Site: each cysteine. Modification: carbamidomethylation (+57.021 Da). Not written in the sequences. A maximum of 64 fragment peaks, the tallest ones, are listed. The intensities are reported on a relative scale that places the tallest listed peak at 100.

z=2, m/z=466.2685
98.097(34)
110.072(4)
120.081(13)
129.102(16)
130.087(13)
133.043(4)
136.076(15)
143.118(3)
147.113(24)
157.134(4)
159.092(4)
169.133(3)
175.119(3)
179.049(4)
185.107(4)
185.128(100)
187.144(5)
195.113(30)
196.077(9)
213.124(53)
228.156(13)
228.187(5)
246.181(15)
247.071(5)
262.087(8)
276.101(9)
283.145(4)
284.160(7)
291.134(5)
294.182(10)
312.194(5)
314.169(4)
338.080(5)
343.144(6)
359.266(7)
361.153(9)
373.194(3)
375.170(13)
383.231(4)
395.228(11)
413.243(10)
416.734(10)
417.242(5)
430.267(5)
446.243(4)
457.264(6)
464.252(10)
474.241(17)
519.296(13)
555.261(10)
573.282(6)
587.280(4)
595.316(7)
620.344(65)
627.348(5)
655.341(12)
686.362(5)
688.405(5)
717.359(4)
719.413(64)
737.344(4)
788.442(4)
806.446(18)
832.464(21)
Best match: [+26.0157]-VSVTCLVK 0.85
PTMs: an acetaldehyde adduct on the N-terminus | Bond coverage: 7 of 7 | Order not fixed by the main ion series: none
Interpreted peaks:
a(2)	185.13
y(5)	620.34
y(6)	719.41
b(2)	213.12
a(1)	98.10
b(2)-H2O	195.11
y(1)	147.11
y(7)	806.45
VTCL internal	474.24
y(1)-H2O	129.10
y(2)	246.18
TCL internal	375.17
y(4)	519.30
y(1)-NH3	130.09
b(4)-H2O	395.23
b(5)-H2O	555.26
b(4)	413.24
b(3)-H2O	294.18
VTC internal	361.15
TC internal	262.09
y(3)	359.27
prec-H2O++	457.26
VTC-H2O internal	343.14
b(3)	312.19
b(6)	686.36
y(7)-H2O	788.44
C(cam) immonium	133.04
CLV internal	373.19

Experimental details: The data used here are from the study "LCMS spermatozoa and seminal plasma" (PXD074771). Sample species: Equus caballus. Paired proteomic comparison of seminal plasma and spermatozoa fractions obtained from the same ejaculates of adult stallions. The aim is to compare abundance-based functional specialization between the two semen compartments. Sample details: material: seminal plasma. The proteins were cleaved with trypsin. Instrument: Q Exactive HF; fragmentation: HCD.